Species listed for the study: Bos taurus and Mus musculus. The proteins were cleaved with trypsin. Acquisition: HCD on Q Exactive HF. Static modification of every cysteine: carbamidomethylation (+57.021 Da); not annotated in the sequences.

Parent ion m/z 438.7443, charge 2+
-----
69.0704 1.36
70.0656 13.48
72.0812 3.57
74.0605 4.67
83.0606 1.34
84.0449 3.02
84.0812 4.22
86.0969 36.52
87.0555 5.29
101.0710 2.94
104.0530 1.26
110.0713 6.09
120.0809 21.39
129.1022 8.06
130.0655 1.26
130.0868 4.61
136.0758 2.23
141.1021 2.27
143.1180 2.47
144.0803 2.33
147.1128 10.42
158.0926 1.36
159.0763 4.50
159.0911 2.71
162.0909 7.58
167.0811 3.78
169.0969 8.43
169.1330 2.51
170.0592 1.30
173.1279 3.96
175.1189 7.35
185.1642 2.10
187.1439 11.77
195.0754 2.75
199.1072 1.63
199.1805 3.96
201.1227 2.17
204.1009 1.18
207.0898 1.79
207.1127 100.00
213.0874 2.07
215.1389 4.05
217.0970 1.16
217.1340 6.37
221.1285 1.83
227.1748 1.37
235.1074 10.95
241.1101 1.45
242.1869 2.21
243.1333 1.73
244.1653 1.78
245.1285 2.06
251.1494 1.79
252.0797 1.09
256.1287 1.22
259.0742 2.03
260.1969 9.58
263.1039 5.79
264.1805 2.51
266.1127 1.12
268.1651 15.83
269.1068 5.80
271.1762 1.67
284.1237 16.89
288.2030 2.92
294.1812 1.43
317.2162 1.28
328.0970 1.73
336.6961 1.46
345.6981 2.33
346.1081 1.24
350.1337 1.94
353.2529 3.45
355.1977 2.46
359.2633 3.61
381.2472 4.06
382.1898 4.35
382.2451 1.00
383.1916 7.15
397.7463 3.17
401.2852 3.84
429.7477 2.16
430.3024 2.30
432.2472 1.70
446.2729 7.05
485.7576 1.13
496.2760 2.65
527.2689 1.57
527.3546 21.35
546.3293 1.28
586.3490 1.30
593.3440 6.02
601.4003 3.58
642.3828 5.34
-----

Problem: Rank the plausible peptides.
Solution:
1) SFDPAVLK | 99%

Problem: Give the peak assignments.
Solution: 147.1128 (y1), 260.1969 (y2), 359.2633 (y3), 430.3024 (y4), 527.3546 (y5), 264.1805 (y5^2+), 642.3828 (y6), 235.1074 (b2), 350.1337 (b3), 129.1022 (y1-H2O), 130.0868 (y1-NH3), 242.1869 (y2-H2O), 217.0970 (b2-H2O), 207.1127 (a2), 141.1021 (internal PA-CO), 169.0969 (internal PA), 213.0874 (internal DP), 263.1039 (internal FD), 268.1651 (internal PAV), 284.1237 (internal DPA), 381.2472 (internal PAVL), 383.1916 (internal DPAV), 70.0656 (immonium P), 72.0812 (immonium V), 84.0812 (immonium K-NH3), 86.0969 (immonium L/I), 120.0809 (immonium F)